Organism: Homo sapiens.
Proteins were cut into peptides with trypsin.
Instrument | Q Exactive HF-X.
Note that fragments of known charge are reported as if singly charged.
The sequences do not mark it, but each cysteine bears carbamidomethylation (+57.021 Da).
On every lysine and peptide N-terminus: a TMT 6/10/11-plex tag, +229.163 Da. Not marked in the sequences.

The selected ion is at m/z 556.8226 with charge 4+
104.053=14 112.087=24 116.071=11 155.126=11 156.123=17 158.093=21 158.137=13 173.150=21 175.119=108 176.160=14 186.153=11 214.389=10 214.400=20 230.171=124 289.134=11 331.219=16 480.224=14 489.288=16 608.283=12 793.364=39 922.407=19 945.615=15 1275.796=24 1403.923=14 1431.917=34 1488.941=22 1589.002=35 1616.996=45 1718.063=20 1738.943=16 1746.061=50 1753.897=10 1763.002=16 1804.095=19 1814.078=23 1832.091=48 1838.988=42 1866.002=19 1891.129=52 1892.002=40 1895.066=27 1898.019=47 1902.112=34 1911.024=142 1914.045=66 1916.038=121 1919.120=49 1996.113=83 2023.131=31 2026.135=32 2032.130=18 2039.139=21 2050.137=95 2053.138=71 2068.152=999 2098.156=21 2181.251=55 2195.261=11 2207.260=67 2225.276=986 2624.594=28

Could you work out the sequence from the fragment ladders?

The precursor at m/z 556.8226 with charge 4+ has a neutral mass of 2223.261 Da.

We read the y series from the C-terminus, starting from water plus a proton (19.018):
y1 175.119: +156.101 = R
y? 480.224: +305.105 = a gap, not read here
y? 608.283: +128.059 = Q
y? 793.364: +185.081 = tentatively A + N, or G + Q, order unknown
y? 922.407: +129.043 = E
How far from the last y ion to MH+? 1301.86 = a gap, not read here

Start at 1.007 (a proton) and follow the b series from the N-terminus:
b1 331.219: +330.212 = T with the terminal +229.16
b3 489.288: +158.069 = tentatively A + S, or G + T, order unknown
b5 945.615: +456.327 = tentatively K(+229.16) + V, order unknown
b7 1431.917: +486.302 = tentatively E + K(+229.16), order unknown
b8 1488.941: +57.024 = G
b9 1616.996: +128.055 = Q
b11 1832.091: +215.095 = tentatively N + T, or Q + S, order unknown
b12 1919.120: +87.029 = S
End of the b ladder to MH+ - H2O: 287.14 = tentatively M + R, or T + W, order unknown

Joining the ladders at b 945.615 and y 922.407: 357.25 = K(+229.16)
Joining the ladders at b 1832.091 and y 480.224: 87.04 = S
Joining the ladders at b 1919.120 and y 175.119: 131.04 = M

These steps get as far as T[158.069 Da][456.327 Da]KEGQQSSMR, leaving the gaps open.

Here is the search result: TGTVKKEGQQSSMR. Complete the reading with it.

158.069: GT, 158.069 by calculation
456.327: VK(+229.16), 456.326 by calculation
The whole peptide comes to 2223.261 Da, against 2223.261 measured.

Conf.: confident, 99%
Ions assigned:
immonium M 104.053
immonium R-17 112.087
y1-17 158.093
y1 175.119
cleaved tag 230.171
y2-17 289.134
b1 331.219
y4 480.224
b3 489.288
y5 608.283
y7 793.364
y8 922.407
b5 945.615
a7 1403.923
b7 1431.917
b8 1488.941
a9 1589.002
b9 1616.996
a11 1804.095
b11-18 1814.078
b11 1832.091
a12 1891.129
b12 1919.120